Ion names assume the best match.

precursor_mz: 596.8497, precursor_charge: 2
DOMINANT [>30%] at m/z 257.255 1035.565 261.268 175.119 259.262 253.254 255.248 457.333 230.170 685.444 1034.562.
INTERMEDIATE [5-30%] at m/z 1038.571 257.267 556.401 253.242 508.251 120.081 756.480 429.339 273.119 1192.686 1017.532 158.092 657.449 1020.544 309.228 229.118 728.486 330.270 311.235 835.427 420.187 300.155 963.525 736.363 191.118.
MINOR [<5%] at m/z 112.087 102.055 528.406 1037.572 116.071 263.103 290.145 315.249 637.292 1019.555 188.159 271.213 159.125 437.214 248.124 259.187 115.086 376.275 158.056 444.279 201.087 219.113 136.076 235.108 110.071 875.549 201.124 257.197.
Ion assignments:
- immonium E, 102.06
- immonium R-NH3, 112.09
- immonium F, 120.08
- y1-NH3, 158.09
- y1, 175.12
- intact tag, 230.17
- y2-NH3, 273.12
- y2, 290.15
- internal-VEA, 300.16
- a1, 330.27
- y3-NH3, 420.19
- a2, 429.34
- y3, 437.21
- b2, 457.33
- y4, 508.25
- a3, 528.41
- b3, 556.40
- y5, 637.29
- a4, 657.45
- b4, 685.44
- a5, 728.49
- y6, 736.36
- b5, 756.48
- y7, 835.43
- precursor, 1192.69
Interpretation: K(tmt)VVEAFDR 95%
Modifications: a TMT 6/10/11-plex tag on K1
Chemical formula: C51[13C]4H90N13[15N]O15
Calculated mass: 1191.6815 Da
Precursor mass error: +2.8 ppm
Share of listed intensity explained: 38%
Bonds covered: 7 of 7
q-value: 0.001
From protein: Myosin heavy chain (MGAL_10B062845, A0A8B6EPW8)
Observed mass: 1191.685 Da
Order not fixed by the main ion series: none

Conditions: The sample was taken from Mytilus galloprovincialis. Conditions of this sample: run type: fraction series; material: hemocytes; tmt mix: 5 control and 5 Vibrio splendidus infected pools; fraction: high pH fraction 3. For digestion, trypsin was used. The instrument was LTQ Orbitrap Elite.